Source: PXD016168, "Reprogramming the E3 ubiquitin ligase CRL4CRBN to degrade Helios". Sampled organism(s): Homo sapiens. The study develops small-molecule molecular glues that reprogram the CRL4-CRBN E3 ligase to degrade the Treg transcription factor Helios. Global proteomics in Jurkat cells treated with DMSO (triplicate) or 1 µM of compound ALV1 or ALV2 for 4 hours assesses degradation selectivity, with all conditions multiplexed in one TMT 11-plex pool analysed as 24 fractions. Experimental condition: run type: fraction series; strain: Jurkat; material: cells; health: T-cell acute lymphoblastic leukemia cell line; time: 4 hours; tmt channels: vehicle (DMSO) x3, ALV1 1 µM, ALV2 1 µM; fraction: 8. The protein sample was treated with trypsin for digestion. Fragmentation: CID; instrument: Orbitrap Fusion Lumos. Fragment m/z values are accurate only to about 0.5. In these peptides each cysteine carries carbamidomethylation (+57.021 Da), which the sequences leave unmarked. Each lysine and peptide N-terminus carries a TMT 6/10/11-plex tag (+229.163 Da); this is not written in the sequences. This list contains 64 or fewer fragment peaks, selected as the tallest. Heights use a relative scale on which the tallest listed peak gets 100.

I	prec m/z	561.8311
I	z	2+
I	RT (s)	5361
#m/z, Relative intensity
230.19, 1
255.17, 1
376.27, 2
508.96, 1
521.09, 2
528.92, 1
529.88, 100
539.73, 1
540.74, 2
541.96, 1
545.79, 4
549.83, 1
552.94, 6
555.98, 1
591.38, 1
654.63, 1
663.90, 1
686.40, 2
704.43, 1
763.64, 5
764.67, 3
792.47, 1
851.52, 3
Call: TFLLM[Oxidation]PR 90%
Calculated monoisotopic mass: 1121.6470 Da | Precursor mass error: +0.6 ppm | Intensity explained: 6% | Backbone bonds with an ion: 1 of 6 | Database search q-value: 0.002 | Protein match: Equilibrative nucleobase transporter 1 (SLC43A3, Q8NBI5) | Position in protein: 204-210 | Order not fixed by the main ion series: T1-M5, P6-R7
Annotation: 851.52: b5+; 552.94: p-H2O++